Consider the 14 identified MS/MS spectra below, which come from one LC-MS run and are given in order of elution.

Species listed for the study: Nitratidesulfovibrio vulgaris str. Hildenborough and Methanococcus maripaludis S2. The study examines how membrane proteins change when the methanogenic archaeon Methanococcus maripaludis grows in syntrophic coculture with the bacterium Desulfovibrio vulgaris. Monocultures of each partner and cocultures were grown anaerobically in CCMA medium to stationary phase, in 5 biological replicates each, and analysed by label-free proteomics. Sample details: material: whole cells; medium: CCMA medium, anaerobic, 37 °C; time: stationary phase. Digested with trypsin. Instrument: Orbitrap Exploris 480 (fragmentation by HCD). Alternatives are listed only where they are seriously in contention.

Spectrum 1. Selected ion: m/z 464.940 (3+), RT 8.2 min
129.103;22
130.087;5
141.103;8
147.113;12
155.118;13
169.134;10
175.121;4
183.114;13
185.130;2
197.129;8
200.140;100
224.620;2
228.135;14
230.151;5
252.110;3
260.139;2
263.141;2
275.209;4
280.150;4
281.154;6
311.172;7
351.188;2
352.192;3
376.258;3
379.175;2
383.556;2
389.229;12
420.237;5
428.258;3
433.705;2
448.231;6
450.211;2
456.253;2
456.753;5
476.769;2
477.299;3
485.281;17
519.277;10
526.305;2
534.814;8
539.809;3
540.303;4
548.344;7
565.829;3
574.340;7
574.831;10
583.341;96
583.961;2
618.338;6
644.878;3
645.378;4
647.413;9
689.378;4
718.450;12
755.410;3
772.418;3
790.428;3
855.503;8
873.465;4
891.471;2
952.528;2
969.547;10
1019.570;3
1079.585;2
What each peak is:
147.113  y1
275.209  y2
376.258  y3
548.344  y5
647.413  y6
718.450  y7
855.503  y8
428.258  y8^2
969.547  y9
485.281  y9^2
534.814  y10^2
583.341  y11^2
389.229  y11^3
228.135  b2
129.103  y1-18
130.087  y1-17
230.151  y4-18^2
952.528  y9-17
476.769  y9-17^2
526.305  y10-17^2
574.340  y11-18^2
574.831  y11-17^2
200.140  a2
169.134  PV-28 internal
197.129  PV internal
252.110  NH internal
311.172  PVN internal
448.231  PVNH internal
618.338  PVNHAV internal
Call: NIPVNHAVATTKK, 99%
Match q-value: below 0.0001 | Protein: Methyl-coenzyme M reductase subunit beta (mcrB, Q6LWZ9) | Measured neutral mass: 1391.798 Da | Order not fixed by the main ion series: N1-I2, A9-T10

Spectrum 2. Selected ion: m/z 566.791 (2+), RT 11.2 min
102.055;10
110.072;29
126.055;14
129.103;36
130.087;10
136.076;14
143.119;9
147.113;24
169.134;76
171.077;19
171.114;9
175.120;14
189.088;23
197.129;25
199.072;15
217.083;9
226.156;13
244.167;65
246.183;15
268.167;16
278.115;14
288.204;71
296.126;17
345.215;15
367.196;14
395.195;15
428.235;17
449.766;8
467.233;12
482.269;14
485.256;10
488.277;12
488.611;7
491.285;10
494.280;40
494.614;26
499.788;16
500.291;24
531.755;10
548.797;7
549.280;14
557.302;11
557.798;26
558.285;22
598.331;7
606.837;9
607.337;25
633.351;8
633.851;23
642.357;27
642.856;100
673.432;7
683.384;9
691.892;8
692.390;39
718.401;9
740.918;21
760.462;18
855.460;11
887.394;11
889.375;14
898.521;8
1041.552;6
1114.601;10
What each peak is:
147.113  y1
246.183  y2
718.401  y6
855.460  y7
428.235  y7^2
485.256  y8^2
278.115  b2
887.394  b7
129.103  y1-18
130.087  y1-17
102.055  E immonium
110.072  H immonium
136.076  Y immonium
Call: YNHETLEVK, 90%
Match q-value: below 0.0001 | Protein: UvrABC system protein A (uvrA, Q6LZA0) | Measured neutral mass: 1131.567 Da | Order not fixed by the main ion series: E4-E7

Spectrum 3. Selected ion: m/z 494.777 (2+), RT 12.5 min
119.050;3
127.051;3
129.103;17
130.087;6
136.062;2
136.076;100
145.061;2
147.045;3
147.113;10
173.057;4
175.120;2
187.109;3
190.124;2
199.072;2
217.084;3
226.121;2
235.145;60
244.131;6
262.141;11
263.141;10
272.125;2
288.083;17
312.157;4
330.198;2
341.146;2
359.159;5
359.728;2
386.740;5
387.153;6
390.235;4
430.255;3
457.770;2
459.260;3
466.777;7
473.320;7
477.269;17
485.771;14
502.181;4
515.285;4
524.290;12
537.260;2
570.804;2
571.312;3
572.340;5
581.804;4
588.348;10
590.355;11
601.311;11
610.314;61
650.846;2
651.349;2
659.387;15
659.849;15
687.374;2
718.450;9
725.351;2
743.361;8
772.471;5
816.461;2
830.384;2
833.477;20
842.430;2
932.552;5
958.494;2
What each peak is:
175.120  y1
473.320  y4
588.348  y5
659.387  y6
330.198  y6^2
772.471  y7
386.740  y7^2
430.255  y8^2
217.084  b2
199.072  b2-18
312.157  b3-18
485.771  precursor-18^2
Call: ESLADGIKR, 90%
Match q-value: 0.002 | Protein: Adenosylhomocysteinase (ahcY, Q72EH1) | Measured neutral mass: 987.539 Da | Order not fixed by the main ion series: G6-K8
Probably mixed in: YVGDDVDKISKDK/3 at m/z 494.59, with y1 147.113, y2 262.141, b2 263.141, y3 390.235, y4 477.269, y5 590.355, y6 718.450, y7 833.477, y8 932.552

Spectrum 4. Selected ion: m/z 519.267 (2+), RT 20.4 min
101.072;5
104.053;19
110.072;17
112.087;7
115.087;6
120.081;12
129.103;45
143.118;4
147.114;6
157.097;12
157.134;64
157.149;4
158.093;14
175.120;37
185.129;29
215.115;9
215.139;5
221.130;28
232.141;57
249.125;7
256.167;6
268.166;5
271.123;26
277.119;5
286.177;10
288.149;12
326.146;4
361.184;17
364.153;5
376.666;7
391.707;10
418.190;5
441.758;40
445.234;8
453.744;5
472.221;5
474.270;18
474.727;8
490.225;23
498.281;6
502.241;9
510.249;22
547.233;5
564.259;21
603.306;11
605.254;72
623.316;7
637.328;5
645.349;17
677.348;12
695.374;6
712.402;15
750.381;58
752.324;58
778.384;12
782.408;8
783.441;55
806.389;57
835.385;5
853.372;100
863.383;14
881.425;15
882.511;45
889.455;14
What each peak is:
175.120  y1
232.141  y2
361.184  y3
474.270  y4
603.306  y5
750.381  y6
453.744  y7^2
288.149  b2
564.259  b4
677.348  b5
806.389  b6
158.093  y1-17
215.115  y2-17
889.455  y7-17
445.234  y7-17^2
271.123  b2-17
418.190  b3-17
547.233  b4-17
104.053  M immonium
112.087  R-17 immonium
120.081  F immonium
Call: MRFELEGR, 99%
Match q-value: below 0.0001 | Protein: Type-2 serine--tRNA ligase (serS, O30520) | Measured neutral mass: 1036.519 Da | Order not fixed by the main ion series: none
Probably mixed in: ALTFDEADR/2 at m/z 519.25, with b2 185.129, b3 286.177, y4 490.225, y5 605.254, y6 752.324, y7 853.372, b8 863.383

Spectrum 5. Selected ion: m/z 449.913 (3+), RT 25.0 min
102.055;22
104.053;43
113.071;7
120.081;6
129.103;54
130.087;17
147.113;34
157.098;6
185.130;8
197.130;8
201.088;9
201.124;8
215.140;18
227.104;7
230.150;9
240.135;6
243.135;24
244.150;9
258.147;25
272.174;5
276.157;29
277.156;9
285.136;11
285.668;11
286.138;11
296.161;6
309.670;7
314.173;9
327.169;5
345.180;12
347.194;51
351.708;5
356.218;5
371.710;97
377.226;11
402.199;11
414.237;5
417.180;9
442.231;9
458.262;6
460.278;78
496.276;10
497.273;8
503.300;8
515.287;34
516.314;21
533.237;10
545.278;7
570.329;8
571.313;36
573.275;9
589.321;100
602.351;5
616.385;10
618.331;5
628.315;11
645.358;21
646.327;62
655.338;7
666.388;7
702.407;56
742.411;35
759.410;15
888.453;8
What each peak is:
147.113  y1
276.157  y2
347.194  y3
460.278  y4
589.321  y5
702.407  y6
351.708  y6^2
230.150  b2
345.180  b3
458.262  b4
515.287  b5
258.147  b5^2
646.327  b6
759.410  b7
888.453  b8
129.103  y1-18
130.087  y1-17
571.313  y5-18
327.169  b3-18
497.273  b5-18
628.315  b6-18
618.331  a6
185.130  LA internal
201.088  AE internal
215.140  LE-28 internal
243.135  LE internal
296.161  ELA-18 internal
314.173  ELA internal
356.218  LEL internal
414.237  KDIG internal
417.180  DIGM internal
102.055  E immonium
104.053  M immonium
Call: TKDIGMLELAEK, 99%
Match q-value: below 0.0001 | Protein: Tetrahydromethanopterin S-methyltransferase subunit H (mtrH, Q6LWY7) | Measured neutral mass: 1346.717 Da | Order not fixed by the main ion series: T1-K2

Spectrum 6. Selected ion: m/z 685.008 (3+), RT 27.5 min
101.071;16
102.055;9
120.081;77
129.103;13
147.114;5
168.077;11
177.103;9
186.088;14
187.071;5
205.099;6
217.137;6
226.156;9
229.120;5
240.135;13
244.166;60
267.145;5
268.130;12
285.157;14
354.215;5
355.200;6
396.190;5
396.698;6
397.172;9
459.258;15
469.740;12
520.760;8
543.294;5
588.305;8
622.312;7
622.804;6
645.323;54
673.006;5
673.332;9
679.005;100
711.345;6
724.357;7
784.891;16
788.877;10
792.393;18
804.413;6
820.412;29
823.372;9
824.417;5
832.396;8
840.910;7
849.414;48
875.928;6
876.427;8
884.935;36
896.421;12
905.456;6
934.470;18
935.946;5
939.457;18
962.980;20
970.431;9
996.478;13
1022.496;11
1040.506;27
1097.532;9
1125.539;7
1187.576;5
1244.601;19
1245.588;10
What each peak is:
147.114  y1
244.166  y2
459.258  y4
588.305  y5
645.323  y6
792.393  y7
396.698  y7^2
849.414  y8
996.478  y9
1097.532  y10
784.891  y14^2
820.412  y15^2
884.935  y16^2
934.470  y17^2
962.980  y18^2
186.088  b2
285.157  b3
129.103  y1-18
226.156  y2-18
354.215  y3-18
355.200  y3-17
832.396  y8-17
875.928  y16-18^2
876.427  y16-17^2
168.077  b2-18
267.145  b3-18
268.130  b3-17
396.190  b4-18
397.172  b4-17
711.345  b7-17
939.457  b9-17
469.740  b9-18^2
1040.506  b10-17
520.760  b10-17^2
1187.576  b11-17
1244.601  b12-17
622.312  b12-18^2
622.804  b12-17^2
724.357  b14-18^2
788.877  b15-18^2
896.421  b17-18^2
101.071  a1
679.005  precursor-18^3
177.103  FG-28 internal
187.071  GE internal
205.099  FG internal
229.120  VE internal
102.055  E immonium
120.081  F immonium
Call: QGVEASRLDTFGFGESQPK, 99%
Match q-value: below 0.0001 | Protein: OmpA family protein (DVU_1422, Q72C62) | Measured neutral mass: 2052.002 Da | Order not fixed by the main ion series: S6-D9, S16-Q17

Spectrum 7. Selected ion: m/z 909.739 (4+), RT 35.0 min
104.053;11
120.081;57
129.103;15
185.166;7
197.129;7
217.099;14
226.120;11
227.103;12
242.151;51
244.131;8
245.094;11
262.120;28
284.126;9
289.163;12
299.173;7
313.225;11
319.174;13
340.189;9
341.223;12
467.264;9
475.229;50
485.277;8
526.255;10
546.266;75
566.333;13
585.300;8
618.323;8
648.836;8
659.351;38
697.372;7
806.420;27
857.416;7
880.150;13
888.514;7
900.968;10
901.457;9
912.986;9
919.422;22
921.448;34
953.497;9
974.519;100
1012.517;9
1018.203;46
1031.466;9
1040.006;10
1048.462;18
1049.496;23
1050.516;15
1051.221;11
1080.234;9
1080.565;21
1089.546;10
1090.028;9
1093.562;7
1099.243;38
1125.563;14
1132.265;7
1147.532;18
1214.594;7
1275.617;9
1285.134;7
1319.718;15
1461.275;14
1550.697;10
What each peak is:
319.174  y3
618.323  y6
919.422  y9
1048.462  y10
1147.532  y11
1275.617  y12
1319.718  y26^2
880.150  y26^3
1461.275  y29^2
974.519  y29^3
1018.203  y30^3
1051.221  y31^3
1080.234  y32^3
1099.243  y33^3
1132.265  y34^3
242.151  b3
341.223  b4
485.277  b6
467.264  b6-18
566.333  b7-18
697.372  b8-18
313.225  a4
227.103  EP internal
244.131  DK internal
284.126  PGE internal
104.053  M immonium
1080.565  y32^3 M+1
Call: GALVGSVMPGEPADKAGIKAGDILLKVEGEDIADSGR, 90%
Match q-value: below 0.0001 | Protein: Probable periplasmic serine endoprotease DegP-like (DVU_1468, Q72C16) | Measured neutral mass: 3634.927 Da | Order not fixed by the main ion series: G1-L3, P9-E11, P12-L25, G29-D31, I32-D34, S35-R37
Probably mixed in: FNPELADQGKNPFVLESKAPDGTMQDFLAGENR/4 at m/z 909.69, with b2 262.120, y2 289.163, y4 475.229, y5 546.266, y6 659.351, y7 806.420, y8 921.448, b11 1214.594, y14 1550.697

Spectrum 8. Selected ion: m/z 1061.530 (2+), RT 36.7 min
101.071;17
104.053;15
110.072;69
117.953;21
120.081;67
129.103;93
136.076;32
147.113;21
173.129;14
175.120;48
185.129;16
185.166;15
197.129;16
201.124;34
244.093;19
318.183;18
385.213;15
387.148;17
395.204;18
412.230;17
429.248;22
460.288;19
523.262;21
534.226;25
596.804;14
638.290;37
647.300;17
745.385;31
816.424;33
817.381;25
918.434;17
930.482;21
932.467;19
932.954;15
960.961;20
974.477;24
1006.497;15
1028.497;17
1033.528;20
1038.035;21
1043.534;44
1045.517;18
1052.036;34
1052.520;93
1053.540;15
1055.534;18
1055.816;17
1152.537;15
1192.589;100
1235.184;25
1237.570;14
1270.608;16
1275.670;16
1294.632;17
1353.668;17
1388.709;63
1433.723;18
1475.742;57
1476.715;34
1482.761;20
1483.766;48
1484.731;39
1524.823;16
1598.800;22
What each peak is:
147.113  y1
1192.589  y10
596.804  y10^2
1388.709  y12
1475.742  y13
387.148  b4
534.226  b5
647.300  b6
129.103  y1-18
1052.520  precursor-18^2
101.071  Q immonium
120.081  F immonium
136.076  Y immonium
Call: GDVDFISPVPVQDYDQLSK, 90%
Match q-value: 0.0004 | Protein: Oligopeptide/dipeptide ABC transporter, periplasmic oligopeptide/dipeptide-binding protein (DVU_0169, Q72FP4) | Measured neutral mass: 2121.045 Da | Order not fixed by the main ion series: G1-D4, P8-V9, P10-S18

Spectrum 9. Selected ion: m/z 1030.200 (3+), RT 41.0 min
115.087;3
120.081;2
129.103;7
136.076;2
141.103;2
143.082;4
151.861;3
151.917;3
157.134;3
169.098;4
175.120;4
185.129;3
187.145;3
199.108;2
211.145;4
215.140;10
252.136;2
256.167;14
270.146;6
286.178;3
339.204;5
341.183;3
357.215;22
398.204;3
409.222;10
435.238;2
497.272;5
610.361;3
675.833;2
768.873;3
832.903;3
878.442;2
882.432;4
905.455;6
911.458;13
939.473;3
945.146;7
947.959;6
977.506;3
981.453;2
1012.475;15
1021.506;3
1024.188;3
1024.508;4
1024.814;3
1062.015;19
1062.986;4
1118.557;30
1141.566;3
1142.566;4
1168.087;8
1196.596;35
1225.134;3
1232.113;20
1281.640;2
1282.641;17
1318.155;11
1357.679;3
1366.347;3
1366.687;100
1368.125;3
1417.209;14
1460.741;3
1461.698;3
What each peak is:
175.120  y1
409.222  y3
981.453  y8
675.833  y12^2
768.873  y14^2
832.903  y15^2
882.432  y16^2
947.959  y17^2
1012.475  y18^2
1062.015  y19^2
1118.557  y20^2
1168.087  y21^2
1196.596  y22^2
1232.113  y23^2
1282.641  y24^2
1318.155  y25^2
1366.687  y26^2
1417.209  y27^2
945.146  y27^3
143.082  b2
256.167  b3
357.215  b4
1461.698  y13-18
1357.679  y26-18^2
339.204  b4-18
115.087  a2
1024.188  precursor-18^3
141.103  PA-28 internal
157.134  AI-28 internal
169.098  PA internal
185.129  AI internal
187.145  IT-28 internal
199.108  TP internal
215.140  IT internal
252.136  TPA-18 internal
270.146  TPA internal
286.178  AIT internal
341.183  PATA internal
398.204  PATAG internal
497.272  PATAGV internal
136.076  Y immonium
Call: AAITPATAGVLVEMVQGEGGVRPMTQDYAR, 99%
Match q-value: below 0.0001 | Protein: Acetylornithine aminotransferase (argD, Q729K3) | Measured neutral mass: 3087.578 Da | Order not fixed by the main ion series: G17-E18, G19-R22, P23-D27, Y28-A29

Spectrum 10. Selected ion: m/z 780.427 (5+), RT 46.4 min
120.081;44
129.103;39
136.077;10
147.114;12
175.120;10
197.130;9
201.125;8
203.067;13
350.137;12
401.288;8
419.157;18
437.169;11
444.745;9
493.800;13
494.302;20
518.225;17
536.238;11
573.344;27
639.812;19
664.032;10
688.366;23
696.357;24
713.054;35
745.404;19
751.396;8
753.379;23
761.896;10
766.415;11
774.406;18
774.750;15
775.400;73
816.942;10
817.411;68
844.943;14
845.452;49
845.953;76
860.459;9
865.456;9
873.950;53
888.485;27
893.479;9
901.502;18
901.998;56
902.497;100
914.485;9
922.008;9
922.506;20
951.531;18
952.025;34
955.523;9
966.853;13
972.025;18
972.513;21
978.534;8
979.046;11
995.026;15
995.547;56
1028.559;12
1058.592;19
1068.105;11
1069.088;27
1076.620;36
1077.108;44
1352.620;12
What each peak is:
175.120  y1
401.288  y3
573.344  y5
688.366  y6
775.400  y7
888.485  y8
444.745  y8^2
1058.592  y10
922.008  y17^2
978.534  y18^2
1076.620  y20^2
639.812  b11^2
696.357  b12^2
753.379  b13^2
817.411  b14^2
873.950  b15^2
972.025  b17^2
1028.559  b18^2
914.485  b24^3
1068.105  y20-17^2
136.077  Y immonium
Call: KMDLYGDGREIINQLPVINSENKLVGILSDGDILR, 90%
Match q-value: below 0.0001 | Protein: Conserved hypothetical archaeal protein with 2 CBS domains (MMP0407, Q6M064) | Measured neutral mass: 3897.099 Da | Order not fixed by the main ion series: K1-I11, P16-V17, N19-L24, G26-I27, G31-D32

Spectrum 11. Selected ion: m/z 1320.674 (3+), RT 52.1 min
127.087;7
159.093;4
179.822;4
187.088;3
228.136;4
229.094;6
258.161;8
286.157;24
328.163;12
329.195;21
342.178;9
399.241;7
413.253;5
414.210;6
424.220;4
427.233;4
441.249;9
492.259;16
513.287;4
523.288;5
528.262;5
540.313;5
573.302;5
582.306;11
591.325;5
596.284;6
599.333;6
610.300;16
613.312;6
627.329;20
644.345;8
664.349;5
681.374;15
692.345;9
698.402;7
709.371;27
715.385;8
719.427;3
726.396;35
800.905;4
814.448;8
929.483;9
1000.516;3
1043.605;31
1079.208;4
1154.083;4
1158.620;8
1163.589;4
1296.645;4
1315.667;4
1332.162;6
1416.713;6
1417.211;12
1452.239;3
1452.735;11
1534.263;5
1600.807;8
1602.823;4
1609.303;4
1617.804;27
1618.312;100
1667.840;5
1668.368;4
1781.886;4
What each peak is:
329.195  y3
492.259  y4
591.325  y5
719.427  y6
1043.605  y9
1600.807  y14
800.905  y14^2
1416.713  y27^2
1452.239  y28^2
1617.804  y31^2
286.157  b2
399.241  b3
513.287  b4
627.329  b5
726.396  b6
1609.303  y31-17^2
610.300  b5-17
709.371  b6-17
258.161  a2
599.333  a5
698.402  a6
228.136  LN internal
229.094  NN internal
328.163  NNV internal
342.178  LNN internal
441.249  LNNV internal
528.262  WLNN internal
573.302  PAYAGL internal
159.093  W immonium
1417.211  y27^2 M+1
1452.735  y28^2 M+1
1618.312  y31^2 M+1
Call: VWLNNVPAYAGLAAVDAYIGATEPTEDDPLNKVYPGR, 90%
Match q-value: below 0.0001 | Protein: Homocysteine biosynthesis enzyme sulfur-incorporation domain-containing protein (DVU_2938, Q727B7) | Measured neutral mass: 3959.000 Da | Order not fixed by the main ion series: V1-W2, P7-Y9, G11-E23, P24-D28, P29-N31, P35-R37

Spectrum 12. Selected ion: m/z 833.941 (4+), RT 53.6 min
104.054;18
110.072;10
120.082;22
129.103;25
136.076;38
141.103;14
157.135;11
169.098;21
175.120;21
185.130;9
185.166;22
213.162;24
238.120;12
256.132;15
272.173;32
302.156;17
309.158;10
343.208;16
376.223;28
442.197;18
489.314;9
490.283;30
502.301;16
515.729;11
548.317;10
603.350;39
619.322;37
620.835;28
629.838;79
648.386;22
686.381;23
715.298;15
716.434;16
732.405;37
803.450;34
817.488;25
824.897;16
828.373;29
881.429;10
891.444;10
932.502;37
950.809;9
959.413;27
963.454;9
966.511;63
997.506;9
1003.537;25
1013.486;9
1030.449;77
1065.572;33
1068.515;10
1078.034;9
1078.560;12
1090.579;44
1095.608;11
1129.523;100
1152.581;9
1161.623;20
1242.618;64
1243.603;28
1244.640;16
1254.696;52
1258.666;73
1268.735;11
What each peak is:
175.120  y1
272.173  y2
343.208  y3
490.283  y4
619.322  y5
732.405  y6
803.450  y7
966.511  y8
1065.572  y9
1078.560  y31^3
213.162  b2
376.223  b3
489.314  b4
1078.034  b22^2
1161.623  y10-17
1242.618  y23-17^2
686.381  b7-18
185.166  a2
110.072  H immonium
120.082  F immonium
136.076  Y immonium
Call: VLYLGASAGTTPSHVADIAENSLVYALEFAPR, 90%
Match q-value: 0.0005 | Protein: Fibrillarin-like rRNA/tRNA 2'-O-methyltransferase (flpA, Q6LZM7) | Measured neutral mass: 3331.735 Da | Order not fixed by the main ion series: G5-S22

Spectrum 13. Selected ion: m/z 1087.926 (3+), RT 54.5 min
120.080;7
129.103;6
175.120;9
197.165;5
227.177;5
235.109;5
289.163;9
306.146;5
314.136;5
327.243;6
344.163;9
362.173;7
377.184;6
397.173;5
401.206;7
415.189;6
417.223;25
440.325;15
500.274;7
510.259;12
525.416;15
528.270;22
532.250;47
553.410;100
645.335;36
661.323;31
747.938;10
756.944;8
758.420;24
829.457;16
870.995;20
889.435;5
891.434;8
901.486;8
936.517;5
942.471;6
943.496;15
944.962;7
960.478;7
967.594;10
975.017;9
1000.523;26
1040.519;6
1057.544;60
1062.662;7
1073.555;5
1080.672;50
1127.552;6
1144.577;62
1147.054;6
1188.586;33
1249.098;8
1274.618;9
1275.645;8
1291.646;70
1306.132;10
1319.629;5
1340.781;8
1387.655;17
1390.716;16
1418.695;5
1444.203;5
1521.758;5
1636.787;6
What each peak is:
175.120  y1
289.163  y2
417.223  y3
532.250  y4
645.335  y5
758.420  y6
829.457  y7
943.496  y8
1000.523  y9
1057.544  y10
1144.577  y11
1291.646  y12
1390.716  y13
1521.758  y14
1636.787  y15
327.243  b3
440.325  b4
553.410  b5
967.594  b9
1080.672  b10
1340.781  b12
756.944  b14^2
870.995  b16^2
936.517  b17^2
1040.519  y10-17
1127.552  y11-17
1274.618  y12-17
1062.662  b10-18
747.938  b14-18^2
525.416  a5
227.177  LI internal
235.109  FS internal
314.136  PDT internal
344.163  PYT-18 internal
362.173  PYT internal
401.206  TALD internal
528.270  PDTTL internal
661.323  PYTALD internal
120.080  F immonium
Call: KVVLIPDTTLPYTALDMVFSGGNALLDQNR, 90%
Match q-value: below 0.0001 | Protein: Peptidase, M16 family (DVU_1430, Q72C54) | Measured neutral mass: 3260.756 Da | Order not fixed by the main ion series: K1-V3, P6-T9, P11-Y12, T13-A14

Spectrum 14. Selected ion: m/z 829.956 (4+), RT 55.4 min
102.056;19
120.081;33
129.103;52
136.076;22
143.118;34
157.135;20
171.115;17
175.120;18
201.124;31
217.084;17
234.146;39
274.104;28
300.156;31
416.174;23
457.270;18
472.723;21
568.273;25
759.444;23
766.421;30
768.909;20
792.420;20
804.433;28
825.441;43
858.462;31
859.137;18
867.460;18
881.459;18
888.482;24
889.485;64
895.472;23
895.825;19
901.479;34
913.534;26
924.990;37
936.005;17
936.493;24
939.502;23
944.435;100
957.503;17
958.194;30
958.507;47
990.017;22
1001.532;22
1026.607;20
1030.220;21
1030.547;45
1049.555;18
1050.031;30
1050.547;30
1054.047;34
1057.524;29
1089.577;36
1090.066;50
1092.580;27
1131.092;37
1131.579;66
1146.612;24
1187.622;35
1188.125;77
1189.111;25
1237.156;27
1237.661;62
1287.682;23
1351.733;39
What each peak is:
175.120  y1
768.909  y13^2
804.433  y14^2
889.485  y16^2
924.990  y17^2
1054.047  y19^2
1089.577  y20^2
913.534  b8
457.270  b8^2
1026.607  b9
1146.612  b22-18^2
102.056  E immonium
120.081  F immonium
Call: VRLPFSVNILAEEAGLAALEDTVFRSETLR, 90%
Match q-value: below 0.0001 | Protein: Histidinol-phosphate aminotransferase (hisC, Q72DA0) | Measured neutral mass: 3315.795 Da | Order not fixed by the main ion series: V1-N8, G15-L16, A18-L29